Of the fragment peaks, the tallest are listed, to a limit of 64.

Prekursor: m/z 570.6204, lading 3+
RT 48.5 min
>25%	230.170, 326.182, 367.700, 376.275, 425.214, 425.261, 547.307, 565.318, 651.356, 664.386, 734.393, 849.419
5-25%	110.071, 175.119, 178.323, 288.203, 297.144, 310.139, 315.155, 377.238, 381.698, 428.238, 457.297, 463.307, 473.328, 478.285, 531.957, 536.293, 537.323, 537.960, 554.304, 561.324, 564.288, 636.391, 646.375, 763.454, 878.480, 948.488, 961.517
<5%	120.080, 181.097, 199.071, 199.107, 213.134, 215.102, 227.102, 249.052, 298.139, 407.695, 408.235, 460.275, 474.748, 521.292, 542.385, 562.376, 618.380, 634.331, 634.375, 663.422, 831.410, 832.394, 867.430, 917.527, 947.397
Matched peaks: 664.386 [b4] | 565.318 [b3] | 849.419 [y7-H3PO4] | 651.356 [y5] | 367.700 [y6-H3PO4++] | 734.393 [y6-H3PO4] | 326.182 [y5++] | 425.261 [y3] | 425.214 [y7-H3PO4++] | 547.307 [b3-H2O] | 230.170 [cleaved tag] | 763.454 [b5] | 878.480 [b6] | 636.391 [a4] | 948.488 [y8-H3PO4] | 537.960 [p-H3PO4+++] | 554.304 [y4] | 961.517 [b7-H3PO4] | 646.375 [b4-H2O] | 478.285 [b2] | 175.119 [y1] | 288.203 [y2] | 377.238 [b1] | 110.071 [immonium H] | 537.323 [a3] | 536.293 [y4-H2O] | 460.275 [b2-H2O] | 213.134 [y3++] | 408.235 [y3-NH3] | 947.397 [y7] | 227.102 [internal PE] | 199.107 [internal PE-CO] | 215.102 [internal VD] | 474.748 [y8-H3PO4++] | 120.080 [immonium F] | 634.331 [y5-NH3]
Proposed peptide: [+229.1629]-FTSVVDT[+79.9663]PEHLR (99%)
Modifications: a TMT 6/10/11-plex tag on the N-terminus and phosphorylation on T7
Precursor mass error: +0.3 ppm
Matched intensity: 82%
Measured neutral mass: 1708.839 Da

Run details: Sample from Mus musculus. Recorded for this sample: strain: C57BL/6J; material: quadriceps muscle; extract: TiO2 phosphopeptide enrichment (acetyl-lysine flow-through); sex: female; mixed groups: young, aged, aged + Corylin, pooled reference. The protease used was trypsin. Analysis was carried out on Orbitrap Fusion Lumos.